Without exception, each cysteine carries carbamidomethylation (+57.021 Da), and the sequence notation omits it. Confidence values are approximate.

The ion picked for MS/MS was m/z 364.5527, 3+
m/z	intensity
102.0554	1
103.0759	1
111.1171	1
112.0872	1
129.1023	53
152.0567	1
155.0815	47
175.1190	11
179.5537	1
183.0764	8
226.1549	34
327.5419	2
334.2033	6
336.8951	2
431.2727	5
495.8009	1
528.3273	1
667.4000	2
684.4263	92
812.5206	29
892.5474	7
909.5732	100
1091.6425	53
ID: (-17.03)-QAPKPRKQR, firm, 99%
Modifications: cyclisation to pyroglutamate on the N-terminus; Chemical formula: C47H82N18O12; Precursor mass error: +0.3 ppm; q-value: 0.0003; Source protein: Dermcidin (DCD, P81605); Protein positions: 54-62; Residues the ladder does not order: P5-R6, K7-Q8
Annotation: imm(R-NH3) = 112.0872, a2 = 155.0815, y1 = 175.1190, b2 = 183.0764, internal PK = 226.1549, y8+++ = 327.5419, y5-NH3++ = 334.2033, y3 = 431.2727, y5-NH3 = 667.4000, y5 = 684.4263, y6 = 812.5206, y7-NH3 = 892.5474, y7 = 909.5732, parent = 1091.6425

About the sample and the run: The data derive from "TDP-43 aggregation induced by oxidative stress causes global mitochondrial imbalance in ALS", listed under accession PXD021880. The origin of the sample is Mus musculus. Digestion was done with trypsin. Spectra from Q Exactive HF. Charge deconvolution was applied to those fragments whose charge was readable.